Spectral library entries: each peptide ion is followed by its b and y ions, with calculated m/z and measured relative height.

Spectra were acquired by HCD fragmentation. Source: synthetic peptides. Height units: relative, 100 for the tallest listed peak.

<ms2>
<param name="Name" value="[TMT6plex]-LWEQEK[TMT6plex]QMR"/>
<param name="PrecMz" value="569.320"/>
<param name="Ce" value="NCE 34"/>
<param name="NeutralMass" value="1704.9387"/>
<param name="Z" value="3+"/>
<mass_to_charge>915.477 786.435 766.421 700.901 682.353 658.376 636.871 589.313 529.334 524.792 460.763 396.242 343.254 306.159 175.119</mass_to_charge>
<height>17.7 11.8 70.6 94.1 82.4 58.8 64.7 17.7 35.3 82.4 5.9 58.8 52.9 11.8 100.0</height>
<ann>"b5" "b4" "b8^2" "b7^2" "y8^2" "b3" "b6^2" "y7^2" "b2" "y6^2" "y5^2" "y4^2" "b1" "y2" "y1"</ann>
</ms2>

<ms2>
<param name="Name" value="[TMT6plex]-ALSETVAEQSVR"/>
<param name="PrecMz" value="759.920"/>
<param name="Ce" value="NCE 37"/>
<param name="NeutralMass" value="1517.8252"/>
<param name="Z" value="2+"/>
<mass_to_charge>1218.632 1158.620 1105.548 1030.562 1018.516 901.519 889.474 830.482 788.426 731.414 689.358 630.366 618.321 501.323 489.278 414.291 361.219 301.207 274.187 175.119</mass_to_charge>
<height>29.0 7.0 33.0 31.0 13.0 35.0 28.0 47.0 13.0 47.0 18.0 35.0 7.0 15.0 54.0 42.0 9.0 100.0 8.0 84.0</height>
<ann>"y11" "b9" "y10" "b8" "y9" "b7" "y8" "b6" "y7" "b5" "y6" "b4" "y5" "b3" "y4" "b2" "y3" "b1" "y2" "y1"</ann>
</ms2>

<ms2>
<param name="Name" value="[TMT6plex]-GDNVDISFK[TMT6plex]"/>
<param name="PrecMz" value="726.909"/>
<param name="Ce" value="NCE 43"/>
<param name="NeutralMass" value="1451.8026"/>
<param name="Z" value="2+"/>
<mass_to_charge>1077.541 1051.599 937.556 930.473 843.441 838.487 730.357 723.460 615.330 610.376 523.344 516.262 402.219 376.276 287.192</mass_to_charge>
<height>2.0 6.0 3.0 10.0 13.0 9.0 100.0 25.0 13.0 34.0 22.0 38.0 78.0 44.0 14.0</height>
<ann>"b8" "y7" "y6" "b7" "b6" "y5" "b5" "y4" "b4" "y3" "y2" "b3" "b2" "y1" "b1"</ann>
</ms2>

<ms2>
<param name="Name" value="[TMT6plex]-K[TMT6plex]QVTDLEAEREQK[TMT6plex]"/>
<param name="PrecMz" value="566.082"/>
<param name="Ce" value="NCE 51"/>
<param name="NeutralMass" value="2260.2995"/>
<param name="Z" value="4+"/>
<mass_to_charge>1030.630 715.487 672.400 636.882 633.377 616.346 587.428 572.361 515.818 504.334 495.283 458.305 407.781 395.243 376.276 358.247 294.218</mass_to_charge>
<height>4.0 3.0 6.0 13.0 11.0 17.0 6.0 14.0 100.0 16.0 6.0 6.0 11.0 6.0 42.0 21.0 14.0</height>
<ann>"b5" "b2" "b8^2" "b7^2" "y3" "y8^2" "b1" "b6^2" "b5^2" "y2" "y6^2" "b4^2" "b3^2" "y4^2" "y1" "b2^2" "b1^2"</ann>
</ms2>

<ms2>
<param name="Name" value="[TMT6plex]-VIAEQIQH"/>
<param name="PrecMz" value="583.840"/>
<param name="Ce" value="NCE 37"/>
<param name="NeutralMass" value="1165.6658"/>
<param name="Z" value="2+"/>
<mass_to_charge>1011.604 883.545 770.461 642.402 513.360 442.323 397.219 329.239 284.135 156.077</mass_to_charge>
<height>8.0 22.0 86.0 56.0 36.0 30.0 3.0 28.0 7.0 100.0</height>
<ann>"b7" "b6" "b5" "b4" "b3" "b2" "y3" "b1" "y2" "y1"</ann>
</ms2>

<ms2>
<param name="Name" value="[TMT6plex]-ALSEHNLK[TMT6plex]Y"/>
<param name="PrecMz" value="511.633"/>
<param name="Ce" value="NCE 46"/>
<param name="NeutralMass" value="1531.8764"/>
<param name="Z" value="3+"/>
<mass_to_charge>766.466 652.423 630.366 539.339 501.323 441.238 414.291 384.216 301.207 182.081</mass_to_charge>
<height>12.0 15.0 100.0 32.0 79.0 3.0 62.0 15.0 54.0 2.0</height>
<ann>"y4" "y3" "b4" "y2" "b3" "b6^2" "b2" "b5^2" "b1" "y1"</ann>
</ms2>

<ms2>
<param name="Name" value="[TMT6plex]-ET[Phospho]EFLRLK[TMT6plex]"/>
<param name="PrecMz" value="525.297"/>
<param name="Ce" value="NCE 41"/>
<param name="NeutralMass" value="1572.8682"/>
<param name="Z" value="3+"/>
<mass_to_charge>816.338 669.269 540.227 517.832 489.360 453.310 379.776 376.276 359.213 323.234</mass_to_charge>
<height>3.0 5.0 3.0 20.0 100.0 44.0 14.0 95.0 27.0 8.0</height>
<ann>"b4" "b3" "b2" "y6^2" "y2" "y5^2" "y4^2" "y1" "b1" "y3^2"</ann>
</ms2>